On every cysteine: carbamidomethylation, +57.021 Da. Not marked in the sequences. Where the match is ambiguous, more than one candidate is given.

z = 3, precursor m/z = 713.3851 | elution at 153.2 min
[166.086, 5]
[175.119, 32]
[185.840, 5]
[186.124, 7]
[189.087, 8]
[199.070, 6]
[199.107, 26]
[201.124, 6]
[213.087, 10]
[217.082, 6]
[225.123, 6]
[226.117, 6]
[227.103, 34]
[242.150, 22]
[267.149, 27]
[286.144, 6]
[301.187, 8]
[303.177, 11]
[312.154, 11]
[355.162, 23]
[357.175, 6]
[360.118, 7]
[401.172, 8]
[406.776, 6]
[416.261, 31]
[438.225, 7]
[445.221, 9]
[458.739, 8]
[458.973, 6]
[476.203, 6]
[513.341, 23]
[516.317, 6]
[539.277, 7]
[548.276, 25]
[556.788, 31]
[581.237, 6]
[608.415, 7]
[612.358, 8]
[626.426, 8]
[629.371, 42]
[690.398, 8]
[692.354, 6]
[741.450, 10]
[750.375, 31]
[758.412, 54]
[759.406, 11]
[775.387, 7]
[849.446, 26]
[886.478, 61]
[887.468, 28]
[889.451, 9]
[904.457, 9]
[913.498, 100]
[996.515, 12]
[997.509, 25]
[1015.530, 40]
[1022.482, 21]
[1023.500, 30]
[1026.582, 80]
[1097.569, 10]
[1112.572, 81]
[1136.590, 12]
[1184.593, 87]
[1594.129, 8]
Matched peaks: 175.119: y1 +R, 303.177: y2 +Q, 416.261: y3 +L, 629.371: y5 +NV, 758.412: y6 +E, 886.478: y7 +Q, 1015.530: y8 +E, 1112.572: y9 +P, 556.788: y9++, 186.124: b2 +KG, 513.341: b5 +LTL, 626.426: b6 +L, 741.450: b7 +D, 913.498: b9 +GD, 1026.582: b10 +L, 997.509: y8-H2O, 548.276: y9-NH3++, 996.515: y18-H2O++, 608.415: b6-H2O, 199.107: PE-CO internal, 227.103: PE internal, 242.150: LQ internal, 355.162: PEQ internal
Top candidate: KGLTLLDGDLPEQENVLQR (0.99)
PTMs: none | Mass error: -2.1 ppm | Bond coverage: 13 of 18 | From protein: Perilipin-1 (PLIN1, O60240) | Protein positions: 5-23 | Taxon: Homo sapiens | Measured neutral mass: 2137.133 Da | Residues whose order the peaks leave open: K1-G2, L3-L5, G8-D9, N15-V16

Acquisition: Species: Homo sapiens. Omental adipose tissue proteins were digested, 15 µg loaded per run, and analysed by label-free LC-MS/MS on a Q Exactive. Sample details: material: omental adipose tissue; method: label-free, Q Exactive. Fragmentation was carried out by HCD.